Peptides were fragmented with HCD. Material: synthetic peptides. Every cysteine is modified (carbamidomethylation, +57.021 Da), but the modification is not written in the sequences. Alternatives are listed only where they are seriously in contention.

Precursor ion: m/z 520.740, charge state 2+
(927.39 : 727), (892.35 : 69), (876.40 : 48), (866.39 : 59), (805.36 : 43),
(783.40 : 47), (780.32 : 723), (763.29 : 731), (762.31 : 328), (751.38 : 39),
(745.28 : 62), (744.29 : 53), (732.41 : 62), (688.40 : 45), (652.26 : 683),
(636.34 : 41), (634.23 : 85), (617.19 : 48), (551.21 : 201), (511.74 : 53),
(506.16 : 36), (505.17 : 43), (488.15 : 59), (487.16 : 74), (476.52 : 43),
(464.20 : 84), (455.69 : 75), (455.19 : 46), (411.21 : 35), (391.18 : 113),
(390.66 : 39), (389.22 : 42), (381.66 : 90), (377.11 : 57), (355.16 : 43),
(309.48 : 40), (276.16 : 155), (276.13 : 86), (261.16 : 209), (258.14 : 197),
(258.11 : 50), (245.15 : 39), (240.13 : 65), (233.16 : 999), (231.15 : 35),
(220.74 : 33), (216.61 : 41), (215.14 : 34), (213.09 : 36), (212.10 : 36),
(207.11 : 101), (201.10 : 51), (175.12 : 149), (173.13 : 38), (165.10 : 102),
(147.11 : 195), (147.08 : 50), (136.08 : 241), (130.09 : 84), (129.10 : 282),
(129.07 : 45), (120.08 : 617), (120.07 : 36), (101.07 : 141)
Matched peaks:
- 233.16: a2
- 763.29: y6-NH3
- 927.39: y7
- 780.32: y6
- 652.26: y5
- 120.08: imm F
- 762.31: y6-H2O
- 129.10: y1-H2O
- 261.16: b2
- 551.21: y4
- 258.14: y2-H2O
- 147.11: y1
- 101.07: imm Q
- 391.18: y3
- 381.66: y6-H2O^2+
- 464.20: y7^2+
- 130.09: y1-NH3
- 455.69: y7-NH3^2+
- 377.11: internal TCD
- 455.19: y7-H2O^2+
- 505.17: internal QTCD
- 389.22: b3
- 390.66: y6^2+
- 506.16: internal TCDE
Top hit: IFQTCDEK
Estimated probability: 99%
Modifications: only the fixed ones
Formula: C44H69N11O16S
Theoretical neutral mass: 1039.4644 Da
Explained intensity: 73%
Order taken from the database: D6-E7